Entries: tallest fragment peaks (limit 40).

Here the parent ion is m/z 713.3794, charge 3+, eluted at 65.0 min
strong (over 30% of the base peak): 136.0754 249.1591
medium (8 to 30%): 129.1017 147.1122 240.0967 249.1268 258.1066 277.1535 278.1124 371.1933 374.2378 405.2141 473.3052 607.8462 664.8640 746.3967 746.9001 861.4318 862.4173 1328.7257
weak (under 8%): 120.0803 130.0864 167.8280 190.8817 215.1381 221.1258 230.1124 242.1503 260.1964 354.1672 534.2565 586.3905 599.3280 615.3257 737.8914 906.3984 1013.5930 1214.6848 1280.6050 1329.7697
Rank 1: YLQEIYNSNNQK(cam)IVNLK
Chance of being right: 0.70
Precursor neutral mass: 2137.116 Da
Peak labels:
m/z 136.0754: imm. Y
m/z 249.1591: a2
m/z 374.2378: y3
m/z 258.1066: internal QE
m/z 746.9001: y12²⁺ iso1
m/z 147.1122: y1
m/z 277.1535: b2
m/z 746.3967: y12²⁺
m/z 371.1933: internal LQE
m/z 473.3052: y4
m/z 664.8640: y11²⁺
m/z 405.2141: b3
m/z 129.1017: y1-H2O
m/z 240.0967: internal QE-H2O
m/z 607.8462: y10²⁺
m/z 278.1124: internal YN
m/z 1328.7257: y11
m/z 242.1503: internal LQ
m/z 1214.6848: y10
m/z 534.2565: b4
m/z 1013.5930: y8
m/z 230.1124: internal QE-CO
m/z 586.3905: y5
m/z 260.1964: y2
m/z 737.8914: y12-NH3²⁺
m/z 599.3280: y10-NH3²⁺
m/z 130.0864: y1-NH3

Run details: The sample comes from Homo sapiens. Sample details: material: L-PRF conditioned medium; extract: conditioned medium, 3 kDa ultrafiltration. enzyme=trypsin. The spectra come from LTQ Orbitrap Elite, and fragmentation was by HCD.